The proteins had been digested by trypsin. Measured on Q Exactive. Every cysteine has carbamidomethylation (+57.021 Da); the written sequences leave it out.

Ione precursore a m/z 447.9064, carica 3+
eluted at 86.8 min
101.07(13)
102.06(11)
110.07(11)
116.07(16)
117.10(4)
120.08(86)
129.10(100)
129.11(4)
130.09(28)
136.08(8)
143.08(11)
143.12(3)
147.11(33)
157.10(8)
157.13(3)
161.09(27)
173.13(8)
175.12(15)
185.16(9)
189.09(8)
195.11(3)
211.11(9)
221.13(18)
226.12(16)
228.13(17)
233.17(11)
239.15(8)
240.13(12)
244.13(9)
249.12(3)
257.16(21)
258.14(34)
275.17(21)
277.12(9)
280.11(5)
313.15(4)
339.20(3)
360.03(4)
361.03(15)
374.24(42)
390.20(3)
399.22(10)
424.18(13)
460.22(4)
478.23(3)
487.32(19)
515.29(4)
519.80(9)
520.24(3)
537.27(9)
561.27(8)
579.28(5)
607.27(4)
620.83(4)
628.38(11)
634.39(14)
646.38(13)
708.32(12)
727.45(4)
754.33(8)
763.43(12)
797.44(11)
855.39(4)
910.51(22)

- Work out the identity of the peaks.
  {"y1-H2O": 129.10, "Imm-F": 120.08, "y3": 374.24, "y2-NH3": 258.14, "y1": 147.11, "y1-NH3": 130.09, "a2": 161.09, "y7": 910.51, "y2-H2O": 257.16, "y2": 275.17, "y4": 487.32, "VQ internal": 228.13, "y5": 634.39, "FEF internal": 424.18, "Imm-Q": 101.07, "b6": 708.32, "y6": 763.43, "Imm-E": 102.06, "FE internal": 277.12, "y8^2": 519.80, "DK internal": 244.13, "FEFI internal": 537.27, "b5-H2O": 561.27, "b2": 189.09, "b5": 579.28, "y10^2": 620.83, "b7": 855.39, "SDKF internal": 478.23, "EFI internal": 390.20, "DKFE internal": 520.24, "FE-CO internal": 249.12}

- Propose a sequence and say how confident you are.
  TSDKFEFIVQK
Estimated confidence: 0.99
Alternatives: none close

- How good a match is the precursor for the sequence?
  The theoretical m/z is 447.9065, which gives an error of -0.2 ppm.